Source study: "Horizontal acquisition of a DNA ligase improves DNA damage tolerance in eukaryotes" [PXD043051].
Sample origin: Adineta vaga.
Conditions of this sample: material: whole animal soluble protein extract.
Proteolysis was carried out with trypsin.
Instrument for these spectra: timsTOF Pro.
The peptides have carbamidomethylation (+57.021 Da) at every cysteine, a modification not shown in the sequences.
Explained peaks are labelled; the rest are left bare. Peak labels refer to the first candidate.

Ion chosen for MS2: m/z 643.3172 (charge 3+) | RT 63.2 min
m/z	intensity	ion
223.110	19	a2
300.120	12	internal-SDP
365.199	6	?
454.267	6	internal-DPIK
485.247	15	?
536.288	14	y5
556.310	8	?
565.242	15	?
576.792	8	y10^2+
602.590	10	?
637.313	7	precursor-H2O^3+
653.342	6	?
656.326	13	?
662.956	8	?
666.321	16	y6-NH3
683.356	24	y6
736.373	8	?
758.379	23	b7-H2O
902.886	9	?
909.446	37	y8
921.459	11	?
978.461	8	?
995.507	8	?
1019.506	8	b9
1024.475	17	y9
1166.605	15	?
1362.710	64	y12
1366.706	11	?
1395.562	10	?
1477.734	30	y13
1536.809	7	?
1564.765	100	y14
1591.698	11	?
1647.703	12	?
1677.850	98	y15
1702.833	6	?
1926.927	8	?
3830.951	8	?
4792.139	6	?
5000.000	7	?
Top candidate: SYLSDPIKDPEFFGNAK (high, 99%)
Mods: none; Elemental formula: C89H130N20O28; Mass error: -3.4 ppm; Share of listed intensity explained: 68%; Measured neutral mass: 1926.930 Da; Stretches of unproven order: S1-Y2, P6-I7, P10-E11, F13-K17